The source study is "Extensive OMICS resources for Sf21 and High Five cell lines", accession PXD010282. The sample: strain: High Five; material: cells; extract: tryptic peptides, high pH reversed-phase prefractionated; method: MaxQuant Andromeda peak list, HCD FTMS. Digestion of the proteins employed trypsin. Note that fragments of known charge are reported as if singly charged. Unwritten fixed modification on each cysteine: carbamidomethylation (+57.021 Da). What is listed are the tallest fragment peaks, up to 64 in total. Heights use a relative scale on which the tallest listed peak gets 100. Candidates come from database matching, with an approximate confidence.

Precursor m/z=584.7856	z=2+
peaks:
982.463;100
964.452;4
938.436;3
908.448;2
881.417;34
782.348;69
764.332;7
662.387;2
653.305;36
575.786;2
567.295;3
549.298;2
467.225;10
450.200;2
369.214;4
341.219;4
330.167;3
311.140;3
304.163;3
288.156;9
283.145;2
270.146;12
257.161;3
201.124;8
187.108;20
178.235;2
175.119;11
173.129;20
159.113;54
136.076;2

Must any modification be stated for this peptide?
No, none.

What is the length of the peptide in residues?
A total of 9 residues.

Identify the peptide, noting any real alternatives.
SVTVEWYER
Confidence in the match: high, 99%

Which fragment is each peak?
y1 175.12, y2 304.16, y3 467.23, y4 653.31, y5 782.35, y6 881.42, y7 982.46, b2 187.11, b3 288.16, y3-NH3 450.20, y5-H2O 764.33, y7-H2O 964.45, b3-H2O 270.15, b4-H2O 369.21, a2 159.11, parent-H2O²⁺ 575.79, VT-CO internal 173.13, VT internal 201.12, TVE internal 330.17, imm. Y 136.08